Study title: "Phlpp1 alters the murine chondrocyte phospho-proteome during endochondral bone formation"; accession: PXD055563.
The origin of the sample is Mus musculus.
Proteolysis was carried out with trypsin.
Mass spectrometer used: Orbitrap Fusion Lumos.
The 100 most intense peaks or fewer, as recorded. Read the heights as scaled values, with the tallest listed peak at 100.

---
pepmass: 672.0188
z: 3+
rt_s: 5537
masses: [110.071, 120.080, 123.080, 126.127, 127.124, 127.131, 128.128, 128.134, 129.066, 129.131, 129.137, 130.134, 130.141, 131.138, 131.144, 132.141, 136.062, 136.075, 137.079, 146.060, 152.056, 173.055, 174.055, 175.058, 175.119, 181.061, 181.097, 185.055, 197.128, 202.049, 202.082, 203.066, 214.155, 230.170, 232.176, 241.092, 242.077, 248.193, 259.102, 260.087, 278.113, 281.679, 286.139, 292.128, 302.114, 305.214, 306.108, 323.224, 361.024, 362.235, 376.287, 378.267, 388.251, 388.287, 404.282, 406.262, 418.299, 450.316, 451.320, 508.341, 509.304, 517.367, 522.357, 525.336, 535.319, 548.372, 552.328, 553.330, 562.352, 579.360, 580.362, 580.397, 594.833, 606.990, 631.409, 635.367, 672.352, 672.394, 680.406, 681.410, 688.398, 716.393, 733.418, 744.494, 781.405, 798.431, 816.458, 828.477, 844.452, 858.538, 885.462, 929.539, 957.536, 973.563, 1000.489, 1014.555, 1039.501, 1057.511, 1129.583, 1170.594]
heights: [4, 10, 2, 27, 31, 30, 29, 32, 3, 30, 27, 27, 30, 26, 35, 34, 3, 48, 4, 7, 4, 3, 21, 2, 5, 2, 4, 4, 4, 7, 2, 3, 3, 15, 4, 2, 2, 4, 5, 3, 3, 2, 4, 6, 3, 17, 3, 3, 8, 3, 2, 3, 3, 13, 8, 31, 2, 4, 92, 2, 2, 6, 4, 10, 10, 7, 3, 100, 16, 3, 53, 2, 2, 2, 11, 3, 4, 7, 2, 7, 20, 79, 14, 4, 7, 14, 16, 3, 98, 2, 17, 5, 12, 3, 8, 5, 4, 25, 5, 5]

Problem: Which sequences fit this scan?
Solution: [TMTpro]-TFYQIGDSW[Dioxidation]EK[TMTpro]
Match probability: 90%

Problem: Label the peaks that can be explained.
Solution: imm(F) at 120.080, reporter ion at 126.127, reporter ion at 127.124, reporter ion at 127.131, reporter ion at 128.128, reporter ion at 128.134, reporter ion at 129.131, reporter ion at 129.137, reporter ion at 130.134, reporter ion at 130.141, reporter ion at 131.138, reporter ion at 131.144, reporter ion at 132.141, imm(Y) at 136.075, imm(Y) isotope at 137.079, int GD at 173.055, int DS-H2O at 185.055, int DS at 203.066, int GDS-H2O at 242.077, int GDS at 260.087, int SW[Dioxidation]-CO at 278.113, y2-H2O++ at 281.679, int IGD at 286.139, int YQ at 292.128, intact tag at 305.214, int SW[Dioxidation] at 306.108, a1 at 378.267, b1 at 406.262, y1 at 451.320, a2 at 525.336, b2-H2O at 535.319, b2 at 553.330, y2-H2O at 562.352, y2 at 580.362, a3 at 688.398, b3 at 716.393, y3-NH3 at 781.405, y3 at 798.431, a4 at 816.458, b4 at 844.452, y4 at 885.462, a5 at 929.539, b5 at 957.536, y5 at 1000.489, b6 at 1014.555, y6-H2O at 1039.501, y6 at 1057.511, b7 at 1129.583, y7 at 1170.594

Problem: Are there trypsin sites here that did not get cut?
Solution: Missed cleavages: none.

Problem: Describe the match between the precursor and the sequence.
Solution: Calculation gives m/z 672.0186, hence an error of +0.3 ppm.